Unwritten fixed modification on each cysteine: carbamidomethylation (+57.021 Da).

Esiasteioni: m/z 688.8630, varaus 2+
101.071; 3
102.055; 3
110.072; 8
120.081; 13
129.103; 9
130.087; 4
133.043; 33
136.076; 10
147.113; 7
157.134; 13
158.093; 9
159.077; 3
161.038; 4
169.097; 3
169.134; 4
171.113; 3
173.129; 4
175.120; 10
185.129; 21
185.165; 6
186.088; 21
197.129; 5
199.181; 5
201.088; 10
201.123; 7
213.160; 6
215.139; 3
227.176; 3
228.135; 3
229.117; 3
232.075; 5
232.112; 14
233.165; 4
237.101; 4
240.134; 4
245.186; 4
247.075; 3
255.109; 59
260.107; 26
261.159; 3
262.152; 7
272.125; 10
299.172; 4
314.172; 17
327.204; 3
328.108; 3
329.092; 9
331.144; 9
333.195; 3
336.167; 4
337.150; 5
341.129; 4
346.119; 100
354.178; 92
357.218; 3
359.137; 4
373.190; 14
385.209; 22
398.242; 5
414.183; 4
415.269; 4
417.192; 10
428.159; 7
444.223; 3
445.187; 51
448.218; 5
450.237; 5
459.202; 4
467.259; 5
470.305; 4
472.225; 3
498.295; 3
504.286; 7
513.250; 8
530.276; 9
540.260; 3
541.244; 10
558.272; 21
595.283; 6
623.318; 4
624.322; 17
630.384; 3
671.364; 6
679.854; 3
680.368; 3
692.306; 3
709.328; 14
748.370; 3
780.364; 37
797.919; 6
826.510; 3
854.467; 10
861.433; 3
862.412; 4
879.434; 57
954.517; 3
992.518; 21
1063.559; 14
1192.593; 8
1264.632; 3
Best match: LAEAIVANFGESR, secure, 99%
Precursor mass error: +1.4 ppm
Intensity explained: 29%
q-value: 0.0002
Source protein: Uncharacterized protein (VC_1492, Q9KRZ1)
Position in protein: 495-507
Organism: Vibrio cholerae
Precursor neutral mass: 1375.711 Da
Stretches of unproven order: L1-A2, G10-E11
Interpreted peaks:
175.120,y1
262.152,y2
448.218,y4
595.283,y5
709.328,y6
780.364,y7
879.434,y8
992.518,y9
1063.559,y10
1192.593,y11
185.129,b2
314.172,b3
385.209,b4
498.295,b5
158.093,y1-NH3
692.306,y6-NH3
862.412,y8-NH3
623.318,y12-H2O++
157.134,a2
679.854,p-H2O++
272.125,AEA internal
398.242,IVAN internal
102.055,immonium E
120.081,immonium F

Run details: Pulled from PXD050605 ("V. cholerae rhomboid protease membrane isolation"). Species sampled: Vibrio cholerae O1 biovar El Tor str. N16961. Experimental condition: strain: N16961; material: membrane fraction; fraction: gel band 10. The digest was prepared with trypsin. The data come from Orbitrap Fusion Lumos.